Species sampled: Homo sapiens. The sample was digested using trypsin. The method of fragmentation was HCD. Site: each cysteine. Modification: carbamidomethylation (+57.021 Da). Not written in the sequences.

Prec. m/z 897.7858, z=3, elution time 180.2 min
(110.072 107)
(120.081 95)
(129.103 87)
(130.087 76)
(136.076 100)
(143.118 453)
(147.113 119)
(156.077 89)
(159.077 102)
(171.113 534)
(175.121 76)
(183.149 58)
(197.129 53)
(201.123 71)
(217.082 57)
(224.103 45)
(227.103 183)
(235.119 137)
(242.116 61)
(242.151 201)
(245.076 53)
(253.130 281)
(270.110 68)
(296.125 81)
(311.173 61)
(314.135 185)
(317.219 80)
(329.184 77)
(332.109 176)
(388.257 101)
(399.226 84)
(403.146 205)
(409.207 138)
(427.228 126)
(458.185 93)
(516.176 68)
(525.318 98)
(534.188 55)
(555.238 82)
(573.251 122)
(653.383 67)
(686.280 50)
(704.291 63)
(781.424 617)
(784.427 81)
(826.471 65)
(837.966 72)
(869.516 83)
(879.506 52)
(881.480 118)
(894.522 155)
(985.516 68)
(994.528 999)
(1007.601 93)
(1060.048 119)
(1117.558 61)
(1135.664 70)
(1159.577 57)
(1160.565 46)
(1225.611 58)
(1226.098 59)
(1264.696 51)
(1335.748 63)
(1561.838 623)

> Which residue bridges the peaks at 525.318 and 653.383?
For a gap of 128.065, the match is glutamine (Q), with residue mass 128.059.

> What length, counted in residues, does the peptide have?
25 residues in total.

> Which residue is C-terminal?
Lysine (K).

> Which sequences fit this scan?
AVASEDMPESLPEAEQLLQQHAGIK
Match confidence: secure
Could also be: none close

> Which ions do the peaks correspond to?
ion	m/z
imm. H	110.072
y1-H2O	129.103
y1-NH3	130.087
a2	143.118
y1	147.113
AS internal	159.077
b2	171.113
SL internal	201.123
SE internal	217.082
PE internal	227.103
b3	242.151
ED internal	245.076
PES-H2O internal	296.125
b4-H2O	311.173
PES internal	314.135
y3	317.219
b4	329.184
SED internal	332.109
y4	388.257
ASED internal	403.146
y5	525.318
b6-H2O	555.238
b6	573.251
y6	653.383
b7-H2O	686.280
b7	704.291
y7	781.424
y15++	837.966
y16++	881.480
y8	894.522
y18-H2O++	985.516
y18++	994.528
y9	1007.601
y19++	1060.048
y20++	1117.558
y10	1135.664
y22++	1225.611
y11	1264.696
y12	1335.748
y14	1561.838

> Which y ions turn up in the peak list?
y1, y3, y4, y5, y6, y7, y8, y9, y10, y11, y12, y14, y15, y16, y18, y19, y20 and y22.

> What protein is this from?
Spectrin beta chain, erythrocytic (SPTB, P11277), residues 1083 to 1107.

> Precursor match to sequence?
A theoretical m/z of 897.7813 puts the error at +5.0 ppm.

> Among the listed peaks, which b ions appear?
b2, b3, b4, b6 and b7.